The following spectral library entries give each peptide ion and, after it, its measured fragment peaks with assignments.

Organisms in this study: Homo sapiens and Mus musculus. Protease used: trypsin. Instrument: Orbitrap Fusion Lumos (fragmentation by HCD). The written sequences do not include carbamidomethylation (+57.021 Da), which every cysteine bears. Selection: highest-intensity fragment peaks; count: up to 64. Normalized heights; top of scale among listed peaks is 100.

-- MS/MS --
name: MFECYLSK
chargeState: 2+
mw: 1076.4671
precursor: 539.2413
"m/z (Th)","Relative","Ion"
"143.118","10.7",""
"147.113","15.6","y(1)"
"171.113","6.4",""
"175.061","2.3",""
"178.053","6.6",""
"178.278","10.0",""
"201.123","2.6","int LS"
"206.100","21.9",""
"210.025","4.3",""
"218.150","7.3",""
"234.145","20.2","y(2)"
"249.124","4.7","int FE-CO"
"251.121","96.1","a(2)"
"261.156","2.5",""
"272.070","3.3","int EC-H2O"
"277.118","5.3","int FE"
"279.117","16.1","b(2)"
"290.081","4.4","int EC"
"296.106","2.5","int CY-CO"
"324.102","5.0","int CY"
"331.234","3.8",""
"347.229","12.5","y(3)"
"371.716","9.2",""
"408.158","2.2","b(3)"
"435.133","6.6","int ECY-H2O"
"437.149","6.5","int FEC"
"437.185","5.2","int CYL"
"453.144","11.2","int ECY"
"454.268","7.0",""
"460.277","2.2",""
"462.275","10.3",""
"466.229","2.5",""
"473.721","7.2","y(7)²⁺"
"506.266","2.3",""
"509.203","3.6",""
"510.292","9.6","y(4)"
"510.801","14.5",""
"515.239","3.6",""
"566.228","4.0","int ECYL"
"567.342","5.0",""
"589.320","2.2",""
"600.213","4.3","int FECY"
"627.808","3.5",""
"670.323","40.5","y(5)"
"685.301","2.2",""
"713.296","2.7",""
"717.376","3.8",""
"722.411","9.5",""
"722.913","21.1",""
"742.424","2.5",""
"748.926","2.1",""
"749.423","5.6",""
"751.874","3.3",""
"757.930","9.1",""
"758.431","14.5",""
"777.388","3.0",""
"781.355","17.5","y(6)-H2O"
"799.365","100.0","y(6)"
"817.365","5.2",""
"864.430","3.7",""
"928.424","3.9","y(7)-H2O"
"946.433","98.3","y(7)"
"956.414","2.7",""
"1011.522","2.2",""
Certainty: very high